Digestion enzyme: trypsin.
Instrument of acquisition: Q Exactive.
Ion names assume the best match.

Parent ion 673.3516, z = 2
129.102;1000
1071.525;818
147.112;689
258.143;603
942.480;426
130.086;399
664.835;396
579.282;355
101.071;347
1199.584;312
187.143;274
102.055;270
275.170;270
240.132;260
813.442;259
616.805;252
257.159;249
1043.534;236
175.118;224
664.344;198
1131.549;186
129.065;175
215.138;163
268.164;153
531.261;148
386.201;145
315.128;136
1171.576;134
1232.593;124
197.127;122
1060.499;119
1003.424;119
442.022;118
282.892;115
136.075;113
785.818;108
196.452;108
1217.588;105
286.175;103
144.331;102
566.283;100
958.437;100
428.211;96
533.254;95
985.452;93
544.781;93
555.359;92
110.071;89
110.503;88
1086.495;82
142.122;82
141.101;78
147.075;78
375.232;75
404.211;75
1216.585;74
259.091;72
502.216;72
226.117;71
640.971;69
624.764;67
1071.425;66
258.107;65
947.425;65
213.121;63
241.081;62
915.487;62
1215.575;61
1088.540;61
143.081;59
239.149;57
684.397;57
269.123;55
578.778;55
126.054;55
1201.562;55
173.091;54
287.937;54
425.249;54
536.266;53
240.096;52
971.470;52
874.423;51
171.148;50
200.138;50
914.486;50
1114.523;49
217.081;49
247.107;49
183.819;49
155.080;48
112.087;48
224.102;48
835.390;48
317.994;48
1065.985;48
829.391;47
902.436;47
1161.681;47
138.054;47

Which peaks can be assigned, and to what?
147.11 is y(1), 275.17 is y(2), 404.21 is y(3), 533.25 is y(4), 1131.55 is y(9), 566.28 is y(9)(2+), 1232.59 is y(10), 616.81 is y(10)(2+), 215.14 is b(2), 286.18 is b(3), 555.36 is b(5), 684.40 is b(6), 813.44 is b(7), 942.48 is b(8), 1071.53 is b(9), 536.27 is b(9)(2+), 1199.58 is b(10), 129.10 is y(1)-18, 130.09 is y(1)-17, 257.16 is y(2)-18, 258.14 is y(2)-17, 386.20 is y(3)-18, 1114.52 is y(9)-17, 1215.58 is y(10)-17, 197.13 is b(2)-18, 268.16 is b(3)-18, 187.14 is a(2), 914.49 is a(8), 1043.53 is a(9), 664.34 is prec-18(2+), 664.84 is prec-17(2+), 155.08 is int(TA-18), 173.09 is int(TA), 240.10 is int(EQ-18), 241.08 is int(EE-18), 258.11 is int(EQ), 259.09 is int(EE), 101.07 is Q immonium, 102.06 is E immonium, 112.09 is R-17 immonium, 1216.59 is y(10)-17 13C, 1217.59 is y(10)-17 13C2

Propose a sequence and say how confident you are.
ITALREEEEQK
Match confidence: 0.99

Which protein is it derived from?
Tripartite motif containing 35-13 (A0A671XYQ1), residues 193 to 203; the same sequence is also encoded elsewhere (other genes: 7).

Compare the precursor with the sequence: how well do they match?
Theoretical m/z = 673.3515, thus error = +0.1 ppm.

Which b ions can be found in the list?
b2, b3, b5, b6, b7, b8, b9 and b10.

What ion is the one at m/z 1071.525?
The ion observed at m/z 1071.525 is b(9). It represents the first 9 residues (ITALREEEE), charge 1+.